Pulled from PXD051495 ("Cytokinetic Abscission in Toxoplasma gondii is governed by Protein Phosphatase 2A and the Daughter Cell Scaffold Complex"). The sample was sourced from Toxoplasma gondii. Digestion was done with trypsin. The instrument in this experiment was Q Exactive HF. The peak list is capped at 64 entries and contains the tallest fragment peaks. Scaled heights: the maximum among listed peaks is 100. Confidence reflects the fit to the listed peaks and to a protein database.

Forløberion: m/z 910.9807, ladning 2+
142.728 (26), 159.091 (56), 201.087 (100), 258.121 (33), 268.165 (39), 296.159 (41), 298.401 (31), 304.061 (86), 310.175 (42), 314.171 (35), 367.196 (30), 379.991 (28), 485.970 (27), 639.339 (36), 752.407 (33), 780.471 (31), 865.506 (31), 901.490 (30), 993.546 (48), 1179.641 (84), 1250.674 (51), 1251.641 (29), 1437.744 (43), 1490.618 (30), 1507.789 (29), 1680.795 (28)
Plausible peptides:
* EAIAWAWQLLTEVYK: 99%
Theoretical neutral mass: 1819.9509 Da; Precursor error: -2.2 ppm; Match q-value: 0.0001; Neutral mass: 1819.947 Da
Assignments: y2 = 310.175, y5 = 639.339, y7 = 865.506, y9 = 1179.641, y10 = 1250.674, y12 = 1507.789, b2 = 201.087, b3 = 314.171, b3-H2O = 296.159, b4-H2O = 367.196, internal-AW = 258.121, immonium W = 159.091